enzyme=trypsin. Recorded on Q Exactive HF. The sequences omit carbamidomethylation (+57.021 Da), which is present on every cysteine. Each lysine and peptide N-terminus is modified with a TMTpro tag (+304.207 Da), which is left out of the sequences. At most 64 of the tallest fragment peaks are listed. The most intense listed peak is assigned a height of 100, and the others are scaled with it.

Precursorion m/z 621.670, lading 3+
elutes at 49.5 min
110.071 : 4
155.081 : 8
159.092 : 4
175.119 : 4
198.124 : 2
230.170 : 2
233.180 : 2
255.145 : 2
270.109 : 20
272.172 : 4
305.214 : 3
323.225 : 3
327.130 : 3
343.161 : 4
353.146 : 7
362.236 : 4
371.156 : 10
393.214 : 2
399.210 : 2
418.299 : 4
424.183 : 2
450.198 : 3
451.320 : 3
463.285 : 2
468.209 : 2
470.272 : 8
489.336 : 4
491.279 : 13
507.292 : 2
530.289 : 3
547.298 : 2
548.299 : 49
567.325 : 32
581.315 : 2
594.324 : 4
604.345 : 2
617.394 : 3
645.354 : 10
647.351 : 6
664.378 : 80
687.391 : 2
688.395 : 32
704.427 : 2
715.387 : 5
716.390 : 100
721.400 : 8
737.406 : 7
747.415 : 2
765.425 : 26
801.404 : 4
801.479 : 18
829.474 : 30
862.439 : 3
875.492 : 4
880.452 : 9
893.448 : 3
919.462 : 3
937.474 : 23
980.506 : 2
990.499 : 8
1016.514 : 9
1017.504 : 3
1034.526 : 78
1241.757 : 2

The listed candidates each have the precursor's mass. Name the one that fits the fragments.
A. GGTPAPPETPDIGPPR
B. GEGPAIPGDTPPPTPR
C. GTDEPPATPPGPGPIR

Choice B (GEGPAIPGDTPPPTPR).

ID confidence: secure
Fragment annotation: 155.081 is int. GP, 175.119 is y1+, 255.145 is y2-NH3+, 270.109 is int. PGD, 272.172 is y2+, 305.214 is cleaved tag, 362.236 is b1+, 371.156 is int. PGDT, 393.214 is int. TPPP, 463.285 is a2+, 468.209 is int. PGDTP, 470.272 is y4+, 491.279 is b2+, 530.289 is b3-H2O+, 548.299 is b3+, 567.325 is y5+, 645.354 is b4+, 647.351 is y6-NH3+, 664.378 is y6+, 688.395 is a5+, 716.390 is b5+, 747.415 is y7-H2O+, 765.425 is y7+, 801.479 is a6+, 829.474 is b6+, 862.439 is y8-H2O+, 880.452 is y8+, 919.462 is y9-H2O+, 937.474 is y9+, 1016.514 is y10-H2O+, 1017.504 is y10-NH3+, 1034.526 is y10+